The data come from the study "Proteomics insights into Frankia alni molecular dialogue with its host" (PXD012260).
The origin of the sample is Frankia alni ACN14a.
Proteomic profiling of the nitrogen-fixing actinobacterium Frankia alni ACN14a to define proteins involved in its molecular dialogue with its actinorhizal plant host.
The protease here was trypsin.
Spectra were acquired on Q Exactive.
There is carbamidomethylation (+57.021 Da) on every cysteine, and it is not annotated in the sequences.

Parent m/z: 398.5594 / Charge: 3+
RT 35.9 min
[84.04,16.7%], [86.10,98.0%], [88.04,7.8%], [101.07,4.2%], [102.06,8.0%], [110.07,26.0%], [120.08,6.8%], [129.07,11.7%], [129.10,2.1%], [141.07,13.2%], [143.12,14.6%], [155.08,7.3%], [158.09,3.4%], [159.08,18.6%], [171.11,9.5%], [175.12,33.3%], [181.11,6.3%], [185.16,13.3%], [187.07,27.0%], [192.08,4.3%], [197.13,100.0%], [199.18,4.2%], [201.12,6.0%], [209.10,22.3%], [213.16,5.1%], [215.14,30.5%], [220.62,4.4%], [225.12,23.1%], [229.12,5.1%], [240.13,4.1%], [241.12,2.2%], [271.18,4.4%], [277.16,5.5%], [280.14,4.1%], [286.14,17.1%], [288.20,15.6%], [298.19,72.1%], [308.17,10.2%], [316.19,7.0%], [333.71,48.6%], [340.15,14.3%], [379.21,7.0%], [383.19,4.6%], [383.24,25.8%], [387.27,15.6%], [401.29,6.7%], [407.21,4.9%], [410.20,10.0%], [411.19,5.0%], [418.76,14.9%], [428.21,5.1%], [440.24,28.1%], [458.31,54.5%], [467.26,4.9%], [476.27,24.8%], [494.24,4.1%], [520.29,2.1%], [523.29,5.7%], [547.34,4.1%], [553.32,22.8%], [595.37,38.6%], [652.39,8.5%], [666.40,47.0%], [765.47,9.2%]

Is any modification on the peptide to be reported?
No, none to report.

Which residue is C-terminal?
Arginine, symbol R.

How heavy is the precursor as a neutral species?
The expression (m/z − 1.00728) × 3 evaluates to 1192.656 Da.

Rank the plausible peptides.
ELDAVAHAVIR
Posterior probability: 0.99

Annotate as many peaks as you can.
175.12 y1, 288.20 y2, 387.27 y3, 458.31 y4, 595.37 y5, 298.19 y5^2+, 666.40 y6, 333.71 y6^2+, 765.47 y7, 383.24 y7^2+, 418.76 y8^2+, 476.27 y9^2+, 158.09 y1-NH3, 271.18 y2-NH3, 467.26 y9-H2O^2+, 225.12 b2-H2O, 340.15 b3-H2O, 411.19 b4-H2O, 102.06 a1, 215.14 a2, 143.12 int. AV-CO, 159.08 int. DA-CO, 171.11 int. AV, 181.11 int. AH-CO, 185.16 int. VI-CO, 187.07 int. DA, 201.12 int. LD-CO, 209.10 int. AH, 213.16 int. VI, 229.12 int. LD, 280.14 int. AHA, 286.14 int. DAV, 308.17 int. VAH, 379.21 int. AVAH, 84.04 imm E-H2O, 86.10 imm L/I, 88.04 imm D, 110.07 imm H
Likely co-fragmented peptide: QADLIVLGAHR [z=3] - 428.21 b4, 440.24 y4, 553.32 y5, 652.39 y6